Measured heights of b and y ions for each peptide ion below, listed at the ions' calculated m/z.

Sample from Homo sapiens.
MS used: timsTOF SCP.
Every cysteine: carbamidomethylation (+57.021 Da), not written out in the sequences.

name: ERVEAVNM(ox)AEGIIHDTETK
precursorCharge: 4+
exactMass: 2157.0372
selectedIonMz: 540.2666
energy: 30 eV
ms2:
- [365.672, 999, "y6(2+)"]
- [585.299, 925, "b5"]
- [514.262, 595, "b4"]
- [684.367, 502, "b6"]
- [730.337, 475, "y6"]
- [422.214, 460, "y7(2+)"]
- [478.756, 385, "y8(2+)"]
- [507.267, 370, "y9(2+)"]
- [478.251, 367, "y4"]
- [571.788, 345, "y10(2+)"]
- [607.307, 333, "y11(2+)"]
- [286.151, 324, "b2"]
- [680.824, 308, "y12(2+)"]
- [248.160, 299, "y2"]
- [473.227, 290, "b8(2+)"]
- [737.846, 280, "y13(2+)"]
- [385.219, 271, "b3"]
- [377.203, 244, "y3"]
- [798.410, 216, "b7"]
- [593.278, 204, "y5"]
- [1013.526, 188, "y9"]
- [843.421, 163, "y7"]
- [956.505, 59, "y8"]

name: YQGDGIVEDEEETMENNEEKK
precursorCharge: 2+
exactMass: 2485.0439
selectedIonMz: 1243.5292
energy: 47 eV
ms2:
- [733.352, 999, "b7"]
- [404.250, 831, "y3"]
- [521.199, 637, "b5"]
- [890.421, 628, "y7"]
- [761.379, 389, "y6"]

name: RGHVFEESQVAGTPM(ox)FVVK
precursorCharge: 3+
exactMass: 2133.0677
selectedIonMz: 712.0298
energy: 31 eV
ms2:
- [535.754, 999, "b9(2+)"]
- [585.289, 667, "b10(2+)"]
- [597.326, 551, "b5"]
- [363.688, 506, "b6(2+)"]
- [699.842, 489, "b13(2+)"]
- [620.807, 472, "b11(2+)"]
- [994.488, 376, "b18(2+)"]
- [965.512, 370, "y9"]
- [471.725, 366, "b8(2+)"]
- [894.475, 349, "y8"]
- [837.454, 291, "y7"]
- [736.406, 284, "y6"]
- [345.250, 257, "y3"]
- [649.318, 246, "b12(2+)"]
- [450.257, 226, "b4"]
- [1070.501, 205, "b9"]
- [368.707, 202, "y6(2+)"]
- [855.411, 195, "b7"]
- [726.368, 192, "b6"]
- [1064.581, 188, "y10"]
- [1169.570, 188, "b10"]
- [596.823, 72, "y11(2+)"]

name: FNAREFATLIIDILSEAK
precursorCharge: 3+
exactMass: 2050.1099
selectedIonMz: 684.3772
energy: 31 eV
ms2:
- [525.772, 999, "b9(2+)"]
- [469.230, 902, "b8(2+)"]
- [638.856, 879, "b11(2+)"]
- [836.405, 738, "b7"]
- [775.420, 671, "y7"]
- [660.393, 589, "y6"]
- [547.309, 581, "y5"]
- [888.504, 544, "y8"]
- [937.453, 395, "b8"]
- [1050.537, 328, "b9"]
- [1001.588, 239, "y9"]

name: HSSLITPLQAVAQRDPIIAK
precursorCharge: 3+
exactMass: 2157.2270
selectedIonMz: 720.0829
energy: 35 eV
ms2:
- [541.371, 999, "y5"]
- [809.439, 552, "b15(2+)"]
- [971.049, 457, "b18(2+)"]
- [867.517, 437, "y16(2+)"]
- [489.274, 391, "b9(2+)"]
- [760.451, 356, "y14(2+)"]
- [810.975, 356, "y15(2+)"]
- [1011.595, 346, "y9"]
- [639.346, 201, "b6"]
- [425.214, 161, "b4"]
- [1006.568, 45, "b19(2+)"]

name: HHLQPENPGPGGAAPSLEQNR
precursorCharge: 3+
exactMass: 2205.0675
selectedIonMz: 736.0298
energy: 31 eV
ms2:
- [675.842, 999, "y14(2+)"]
- [598.805, 811, "y12(2+)"]
- [422.220, 722, "y7(2+)"]
- [516.268, 603, "b4"]
- [843.432, 522, "y7"]
- [477.233, 455, "b8(2+)"]
- [856.406, 445, "b7"]
- [646.810, 420, "b13(2+)"]
- [521.767, 349, "y10(2+)"]
- [505.744, 346, "b9(2+)"]
- [682.329, 329, "b14(2+)"]
- [546.263, 314, "y4"]
- [659.347, 280, "y5"]
- [289.162, 272, "y2"]
- [1010.480, 272, "b9"]
- [845.911, 247, "y17(2+)"]
- [611.292, 237, "b12(2+)"]
- [428.707, 235, "b7(2+)"]
- [388.209, 228, "b3"]
- [732.863, 220, "y15(2+)"]
- [746.379, 220, "y6"]
- [914.469, 218, "y8"]
- [457.738, 215, "y8(2+)"]
- [774.371, 208, "b16(2+)"]
- [742.363, 203, "b6"]
- [275.125, 198, "b2"]
- [1363.650, 171, "b14"]
- [613.320, 153, "b5"]
- [417.220, 146, "y3"]
- [1196.602, 131, "y12"]
- [1042.528, 109, "y10"]
- [985.506, 99, "y9"]
- [1099.549, 45, "y11"]
- [582.781, 22, "b11(2+)"]

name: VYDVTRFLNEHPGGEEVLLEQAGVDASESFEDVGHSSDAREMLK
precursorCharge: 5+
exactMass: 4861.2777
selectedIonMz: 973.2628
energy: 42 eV
ms2:
- [687.844, 999, "b11(2+)"]
- [1149.574, 809, "b20(2+)"]
- [1105.487, 682, "y20(2+)"]
- [475.242, 666, "y8(2+)"]
- [860.902, 560, "y15(2+)"]
- [1012.455, 544, "y18(2+)"]
- [968.939, 518, "y17(2+)"]
- [1155.021, 518, "y21(2+)"]
- [736.370, 491, "b12(2+)"]
- [904.418, 491, "y16(2+)"]
- [922.434, 470, "b16(2+)"]
- [1183.532, 470, "y22(2+)"]
- [1036.509, 465, "y9"]
- [1028.510, 455, "b18(2+)"]
- [971.968, 444, "b17(2+)"]
- [378.166, 402, "b3"]
- [787.367, 391, "y14(2+)"]
- [1085.052, 386, "b19(2+)"]
- [949.477, 370, "y8"]
- [881.452, 360, "b7"]
- [1277.632, 360, "b23(2+)"]
- [747.418, 322, "y6"]
- [1404.143, 307, "y26(2+)"]
- [1047.974, 296, "y19(2+)"]
- [1219.050, 180, "y23(2+)"]

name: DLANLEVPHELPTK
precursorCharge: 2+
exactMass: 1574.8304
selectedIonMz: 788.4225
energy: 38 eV
ms2:
- [821.452, 999, "y7"]
- [345.213, 983, "y3"]
- [527.282, 905, "b5"]
- [248.160, 749, "y2"]
- [656.325, 749, "b6"]
- [724.399, 734, "y6"]
- [920.520, 671, "y8"]
- [414.198, 624, "b4"]
- [587.340, 570, "y5"]
- [458.297, 507, "y4"]
- [300.155, 453, "b3"]
- [755.393, 414, "b7"]
- [1049.563, 398, "y9"]
- [1231.632, 164, "b11"]
- [1162.647, 86, "y10"]

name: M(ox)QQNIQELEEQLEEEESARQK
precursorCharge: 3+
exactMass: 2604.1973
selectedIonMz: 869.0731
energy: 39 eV
ms2:
- [987.966, 999, "y16(2+)"]
- [859.416, 894, "y14(2+)"]
- [738.352, 646, "y12(2+)"]
- [609.802, 572, "y10(2+)"]
- [718.384, 501, "y6"]
- [631.287, 432, "b5"]
- [404.160, 410, "b3"]
- [802.874, 406, "y13(2+)"]
- [424.217, 401, "y7(2+)"]
- [1387.616, 401, "b11"]
- [1101.530, 397, "y18(2+)"]
- [502.310, 366, "y4"]
- [1229.588, 331, "y20(2+)"]
- [431.272, 327, "y3"]
- [976.469, 314, "y8"]
- [1259.557, 301, "b10"]
- [589.342, 297, "y5"]
- [1165.559, 297, "y19(2+)"]
- [923.937, 275, "y15(2+)"]
- [518.203, 249, "b4"]
- [1044.508, 249, "y17(2+)"]
- [1105.512, 222, "y9"]
- [1475.697, 214, "y12"]
- [1001.472, 209, "b8"]
- [1218.596, 170, "y10"]
- [759.345, 166, "b6"]
- [276.101, 131, "b2"]

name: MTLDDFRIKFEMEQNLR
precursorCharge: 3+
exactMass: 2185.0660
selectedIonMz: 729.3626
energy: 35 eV
ms2:
- [654.342, 999, "y10(2+)"]
- [920.954, 815, "y14(2+)"]
- [634.329, 744, "b10(2+)"]
- [805.927, 744, "y12(2+)"]
- [233.095, 592, "b2"]
- [659.347, 532, "y5"]
- [977.496, 434, "y15(2+)"]
- [1120.582, 418, "b9"]
- [530.305, 413, "y4"]
- [732.393, 413, "y11(2+)"]
- [461.206, 369, "b4"]
- [863.441, 369, "y13(2+)"]
- [1066.499, 364, "y8"]
- [576.233, 348, "b5"]
- [1028.020, 348, "y16(2+)"]
- [790.388, 310, "y6"]
- [879.403, 266, "b7"]
- [919.430, 217, "y7"]